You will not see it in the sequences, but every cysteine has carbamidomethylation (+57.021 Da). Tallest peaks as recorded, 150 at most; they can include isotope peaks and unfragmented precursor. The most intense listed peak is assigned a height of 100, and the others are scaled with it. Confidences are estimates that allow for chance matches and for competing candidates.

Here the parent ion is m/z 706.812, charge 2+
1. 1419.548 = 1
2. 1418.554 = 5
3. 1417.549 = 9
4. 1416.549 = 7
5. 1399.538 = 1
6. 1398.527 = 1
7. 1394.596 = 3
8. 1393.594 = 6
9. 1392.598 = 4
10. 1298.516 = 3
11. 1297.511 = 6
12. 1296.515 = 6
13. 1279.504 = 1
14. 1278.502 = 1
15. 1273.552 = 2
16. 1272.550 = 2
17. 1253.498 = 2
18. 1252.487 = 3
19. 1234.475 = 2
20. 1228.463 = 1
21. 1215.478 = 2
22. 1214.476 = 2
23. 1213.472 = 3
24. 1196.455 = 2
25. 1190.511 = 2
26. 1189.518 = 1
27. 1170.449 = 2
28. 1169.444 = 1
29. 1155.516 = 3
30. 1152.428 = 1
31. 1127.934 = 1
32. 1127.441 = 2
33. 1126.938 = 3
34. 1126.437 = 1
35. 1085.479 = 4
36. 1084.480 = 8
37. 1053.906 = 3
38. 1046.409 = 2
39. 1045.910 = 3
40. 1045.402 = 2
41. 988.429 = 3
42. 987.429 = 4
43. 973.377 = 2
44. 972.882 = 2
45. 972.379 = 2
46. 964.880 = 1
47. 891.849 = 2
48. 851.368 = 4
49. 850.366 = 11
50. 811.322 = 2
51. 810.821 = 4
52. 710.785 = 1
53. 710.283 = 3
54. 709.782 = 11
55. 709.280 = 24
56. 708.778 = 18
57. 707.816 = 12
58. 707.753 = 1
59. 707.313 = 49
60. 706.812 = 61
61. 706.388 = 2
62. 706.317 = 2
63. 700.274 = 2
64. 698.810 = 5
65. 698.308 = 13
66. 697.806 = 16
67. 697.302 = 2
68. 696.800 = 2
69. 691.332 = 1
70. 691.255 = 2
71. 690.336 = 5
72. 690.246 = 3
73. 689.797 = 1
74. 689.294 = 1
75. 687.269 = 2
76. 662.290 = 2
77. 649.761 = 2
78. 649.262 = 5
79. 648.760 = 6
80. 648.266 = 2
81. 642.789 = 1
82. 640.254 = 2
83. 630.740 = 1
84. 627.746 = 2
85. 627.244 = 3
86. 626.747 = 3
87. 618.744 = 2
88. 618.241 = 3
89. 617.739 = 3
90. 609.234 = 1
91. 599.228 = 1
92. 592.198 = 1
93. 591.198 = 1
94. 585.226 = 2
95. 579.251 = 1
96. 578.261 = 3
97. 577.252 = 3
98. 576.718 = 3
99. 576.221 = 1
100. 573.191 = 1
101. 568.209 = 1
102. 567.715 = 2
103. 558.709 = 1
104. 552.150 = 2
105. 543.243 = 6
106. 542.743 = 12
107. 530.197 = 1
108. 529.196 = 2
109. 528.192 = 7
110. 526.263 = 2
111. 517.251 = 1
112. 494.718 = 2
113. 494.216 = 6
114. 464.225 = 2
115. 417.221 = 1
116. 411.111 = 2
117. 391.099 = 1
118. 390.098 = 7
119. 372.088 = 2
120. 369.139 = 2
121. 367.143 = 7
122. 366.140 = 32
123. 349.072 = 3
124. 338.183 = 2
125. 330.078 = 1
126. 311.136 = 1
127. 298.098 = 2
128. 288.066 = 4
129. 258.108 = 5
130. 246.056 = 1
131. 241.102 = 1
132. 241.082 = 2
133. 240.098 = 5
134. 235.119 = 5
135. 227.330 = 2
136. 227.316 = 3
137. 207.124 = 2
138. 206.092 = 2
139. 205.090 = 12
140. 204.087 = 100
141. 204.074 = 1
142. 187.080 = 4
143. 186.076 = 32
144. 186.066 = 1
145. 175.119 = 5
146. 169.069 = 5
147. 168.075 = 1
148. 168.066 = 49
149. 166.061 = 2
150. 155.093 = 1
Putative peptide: EQAPHCICANGR, probability 99%
Modified residues: only the fixed ones
Chemical formula: C55H89N21O19S2
Share of listed intensity explained: 31%
Residues the ladder does not order: E1-Q2, A9-G11
Peak assignments: y1 175.119 | b2-H2O 240.098 | b2-NH3 241.082 | b2-H2O+i 241.102 | b2 258.108 | b3-H2O 311.136 | y4 417.221 | y8²⁺ 494.216 | y8²⁺+i 494.718 | y9²⁺ 542.743 | y9²⁺+i 543.243 | y5 577.252 | y10²⁺ 578.261 | y6 690.336 | p-H2O²⁺ 697.806 | p-H2O²⁺+i 698.308 | p-H2O²⁺+2i 698.810 | p²⁺ 706.812 | p²⁺+i 707.313 | p²⁺+2i 707.816 | y7 850.366 | y7+i 851.368 | y8 987.429 | y8+i 988.429 | y9 1084.480 | y9+i 1085.479 | y10 1155.516

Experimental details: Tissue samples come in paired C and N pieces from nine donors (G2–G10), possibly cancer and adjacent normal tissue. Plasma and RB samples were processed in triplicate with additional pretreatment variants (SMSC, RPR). Sample details: material: plasma. The digest was prepared with trypsin. The experiment used HCD for fragmentation.